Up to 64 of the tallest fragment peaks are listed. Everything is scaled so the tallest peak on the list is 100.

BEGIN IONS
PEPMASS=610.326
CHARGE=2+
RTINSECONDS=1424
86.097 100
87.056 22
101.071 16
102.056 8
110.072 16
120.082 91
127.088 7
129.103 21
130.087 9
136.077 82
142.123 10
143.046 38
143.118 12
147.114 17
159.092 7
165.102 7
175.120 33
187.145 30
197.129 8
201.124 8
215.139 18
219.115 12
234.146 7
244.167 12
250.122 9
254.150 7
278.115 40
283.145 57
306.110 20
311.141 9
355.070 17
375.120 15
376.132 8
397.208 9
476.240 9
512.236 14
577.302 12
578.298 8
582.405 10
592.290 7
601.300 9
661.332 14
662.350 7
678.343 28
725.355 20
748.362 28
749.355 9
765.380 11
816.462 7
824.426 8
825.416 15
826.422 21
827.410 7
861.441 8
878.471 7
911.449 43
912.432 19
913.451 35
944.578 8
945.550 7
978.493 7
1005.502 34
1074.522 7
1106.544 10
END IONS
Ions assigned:
  86.097 imm L/I
  1005.502 y10
  187.145 a2
  748.362 y7
  129.103 y1-H2O
  215.139 b2
  147.114 y1
  661.332 y6
  244.167 y2
  1106.544 y11
  130.087 y1-NH3
  861.441 y8
  197.129 b2-H2O
  254.150 b3-H2O
  159.092 imm W
Likeliest peptide: LTGSLSGWSSPK - 99%
Modified residues: none | Chemical formula: C54H86N14O18 | Matched intensity: 27% | Cleavages seen: 7 of 11 | Taxon: Homo sapiens

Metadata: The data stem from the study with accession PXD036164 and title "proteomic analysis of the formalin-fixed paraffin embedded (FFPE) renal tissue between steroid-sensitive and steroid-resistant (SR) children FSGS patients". Taxon: Homo sapiens. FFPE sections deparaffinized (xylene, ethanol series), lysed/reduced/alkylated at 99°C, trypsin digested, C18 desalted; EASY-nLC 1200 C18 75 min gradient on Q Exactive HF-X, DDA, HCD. Sample conditions: material: kidney biopsy, formalin-fixed paraffin-embedded; clinical group: focal segmental glomerulosclerosis (children). The protease used was trypsin. Fragmented by HCD.